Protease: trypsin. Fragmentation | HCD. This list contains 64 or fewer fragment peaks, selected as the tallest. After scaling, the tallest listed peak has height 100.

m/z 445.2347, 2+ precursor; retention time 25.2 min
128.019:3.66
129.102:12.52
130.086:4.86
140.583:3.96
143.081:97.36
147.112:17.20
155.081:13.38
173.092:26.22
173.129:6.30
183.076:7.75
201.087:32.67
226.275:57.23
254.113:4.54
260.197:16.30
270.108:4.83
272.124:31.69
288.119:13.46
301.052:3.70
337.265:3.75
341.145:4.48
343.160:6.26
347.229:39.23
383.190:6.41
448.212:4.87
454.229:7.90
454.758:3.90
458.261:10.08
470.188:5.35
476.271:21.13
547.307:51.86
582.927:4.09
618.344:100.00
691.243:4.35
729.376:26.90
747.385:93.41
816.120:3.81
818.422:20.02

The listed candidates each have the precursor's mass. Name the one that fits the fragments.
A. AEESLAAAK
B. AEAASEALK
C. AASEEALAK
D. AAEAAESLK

D. The b and y ions that match come to 3 for A, 8 for B, 4 for C and 11 for D.

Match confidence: 0.99
Labelled peaks:
129.102	y1-18
130.086	y1-17
143.081	b2
147.112	y1
173.092	internal AE-28
183.076	internal AE-18
201.087	internal AE
254.113	b3-18
260.197	y2
270.108	internal AES-18
272.124	b3
288.119	internal AES
343.160	b4
347.229	y3
458.261	y4-18
476.271	y4
547.307	y5
618.344	y6
729.376	y7-18
747.385	y7
818.422	y8